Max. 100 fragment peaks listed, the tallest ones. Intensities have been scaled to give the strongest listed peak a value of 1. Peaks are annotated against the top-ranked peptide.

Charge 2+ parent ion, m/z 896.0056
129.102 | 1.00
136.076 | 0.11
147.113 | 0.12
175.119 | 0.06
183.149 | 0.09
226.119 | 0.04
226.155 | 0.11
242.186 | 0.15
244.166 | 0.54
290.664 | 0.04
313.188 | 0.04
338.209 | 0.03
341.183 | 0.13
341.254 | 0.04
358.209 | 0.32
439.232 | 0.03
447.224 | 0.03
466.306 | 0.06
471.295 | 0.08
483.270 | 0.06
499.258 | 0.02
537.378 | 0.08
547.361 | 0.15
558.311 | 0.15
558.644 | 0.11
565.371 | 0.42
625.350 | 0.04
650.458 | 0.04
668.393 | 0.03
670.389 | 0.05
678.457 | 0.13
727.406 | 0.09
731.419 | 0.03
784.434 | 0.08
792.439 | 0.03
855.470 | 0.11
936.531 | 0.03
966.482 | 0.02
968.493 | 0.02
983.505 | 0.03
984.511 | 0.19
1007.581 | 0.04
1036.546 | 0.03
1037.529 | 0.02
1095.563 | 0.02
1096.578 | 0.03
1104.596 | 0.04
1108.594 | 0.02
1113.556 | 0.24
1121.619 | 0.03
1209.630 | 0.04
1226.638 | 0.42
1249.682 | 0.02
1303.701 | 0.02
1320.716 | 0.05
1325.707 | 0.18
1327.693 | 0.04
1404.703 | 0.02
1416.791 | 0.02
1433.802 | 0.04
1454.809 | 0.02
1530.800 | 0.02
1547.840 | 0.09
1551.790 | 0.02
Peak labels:
147.113: y1 +K
244.166: y2 +P
358.209: y3 +N
471.295: y4 +I
670.389: y6 +QA
784.434: y7 +N
855.470: y8 +A
984.511: y9 +E
1113.556: y10 +E
1226.638: y11 +L
1325.707: y12 +V
727.406: y13 2+ +K
338.209: b3 +(-18.01)-ELI
466.306: b4 +K
565.371: b5 +V
678.457: b6 +L
1007.581: b9 +EEA
1121.619: b10 +N
1249.682: b11 +Q
625.350: b11 2+
1320.716: b12 +A
1433.802: b13 +I
1547.840: b14 +N
129.102: y1-H2O
226.155: y2-H2O
341.183: y3-NH3
547.361: b5-H2O
1104.596: b10-NH3
1303.701: b12-NH3
537.378: a5
650.458: a6
242.186: int IK
313.188: int QAI
341.254: int IKV
Sequence: (-18.01)-ELIKVLEEANQAINPK
Est. probability: 0.70
Next best: none of these (prob. 0.30)

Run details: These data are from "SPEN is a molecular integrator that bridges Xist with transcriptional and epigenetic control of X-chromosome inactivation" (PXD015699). The sample comes from Mus musculus. Conditions of this sample: material: nuclear extract; extract: GFP-trap immunoprecipitate. The peptides come from proteins digested with trypsin. Setup: Q Exactive HF-X, HCD.